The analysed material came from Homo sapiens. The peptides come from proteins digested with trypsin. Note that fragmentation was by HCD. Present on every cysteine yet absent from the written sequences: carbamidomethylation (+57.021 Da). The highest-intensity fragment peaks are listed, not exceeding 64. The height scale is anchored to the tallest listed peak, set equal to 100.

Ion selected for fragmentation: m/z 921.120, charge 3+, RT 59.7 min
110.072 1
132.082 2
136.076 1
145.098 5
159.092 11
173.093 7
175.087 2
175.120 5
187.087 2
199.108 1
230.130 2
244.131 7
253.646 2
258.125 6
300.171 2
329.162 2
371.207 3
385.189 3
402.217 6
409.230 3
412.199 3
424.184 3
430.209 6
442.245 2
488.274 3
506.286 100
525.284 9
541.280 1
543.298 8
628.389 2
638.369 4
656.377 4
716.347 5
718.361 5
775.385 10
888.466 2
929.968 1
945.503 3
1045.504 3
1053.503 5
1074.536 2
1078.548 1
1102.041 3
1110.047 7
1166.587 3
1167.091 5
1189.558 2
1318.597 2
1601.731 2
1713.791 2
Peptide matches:
- TAAWLLTM[Oxidation]NAQLLEDEGLGPDPPHR (probable)
Matched intensity: 90%
Bonds covered: 16 of 24
Protein: Disabled homolog 2-interacting protein (DAB2IP, Q5VWQ8)
Species: Homo sapiens
Neutral mass: 2760.338 Da
Assigned peaks:
175.120	y1
409.230	y3
506.286	y4
253.646	y4^2+
718.361	y6
775.385	y7
888.466	y8
945.503	y9
1074.536	y10
1189.558	y11
1318.597	y12
716.347	y13^2+
1053.503	y19^2+
1110.047	y20^2+
1166.587	y21^2+
173.093	b2
244.131	b3
430.209	b4
543.298	b5
656.377	b6
488.274	y4-H2O
412.199	b4-H2O
525.284	b5-H2O
638.369	b6-H2O
145.098	a2
402.217	a4
230.130	internal AW-CO
258.125	internal AW
300.171	internal WL
329.162	internal AAW
371.207	internal AWL
442.245	internal AAWL
110.072	imm. H
159.092	imm. W
1167.091	y21^2+ 13C